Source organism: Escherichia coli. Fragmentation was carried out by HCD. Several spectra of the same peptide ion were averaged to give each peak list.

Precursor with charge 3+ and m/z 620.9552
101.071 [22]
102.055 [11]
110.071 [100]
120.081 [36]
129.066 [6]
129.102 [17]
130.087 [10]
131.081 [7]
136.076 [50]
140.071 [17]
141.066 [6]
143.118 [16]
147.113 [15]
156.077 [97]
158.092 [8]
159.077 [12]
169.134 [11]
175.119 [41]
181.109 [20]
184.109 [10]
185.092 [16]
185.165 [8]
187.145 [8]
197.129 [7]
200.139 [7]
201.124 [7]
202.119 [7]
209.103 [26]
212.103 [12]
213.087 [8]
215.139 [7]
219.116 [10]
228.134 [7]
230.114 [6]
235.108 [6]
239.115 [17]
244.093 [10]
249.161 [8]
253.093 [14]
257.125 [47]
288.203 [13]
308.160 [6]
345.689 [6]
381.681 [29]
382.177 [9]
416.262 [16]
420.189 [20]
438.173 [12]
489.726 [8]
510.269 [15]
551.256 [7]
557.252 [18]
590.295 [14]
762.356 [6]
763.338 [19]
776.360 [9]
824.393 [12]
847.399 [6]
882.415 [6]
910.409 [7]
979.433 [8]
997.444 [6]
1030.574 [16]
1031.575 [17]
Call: QTLGQHDFSAGEGLYTH [probable]
Chemical formula: C81H117N23O28
Protein's organism: Escherichia coli
Residues the ladder does not order: Q1-T2, L3-S9, G11-E12, G13-L14
Matched peaks:
* 110.071 = imm H
* 156.077 = y1+
* 136.076 = imm Y
* 257.125 = y2+
* 120.081 = imm F
* 381.681 = b7-H2O++
* 101.071 = a1+
* 420.189 = y3+
* 763.338 = b7-NH3+
* 239.115 = y2-H2O+
* 510.269 = b5-H2O+
* 253.093 = int(HD)
* 590.295 = y5+
* 159.077 = int(SA)
* 212.103 = b2-H2O+
* 438.173 = int(GQHD)
* 102.055 = imm E
* 244.093 = int(GEG)
* 776.360 = y7+
* 382.177 = b7-NH3++
* 213.087 = b2-NH3+
* 187.145 = int(TL-CO)
* 910.409 = b8-NH3+
* 197.129 = int(TL-H2O)
* 215.139 = int(TL)
* 131.081 = int(SA-CO)
* 202.119 = a2+
* 230.114 = b2+
* 129.066 = y2++
* 141.066 = int(SA-H2O)
* 847.399 = y8+
* 235.108 = int(FS)
* 997.444 = b9-NH3+
* 762.356 = b7-H2O+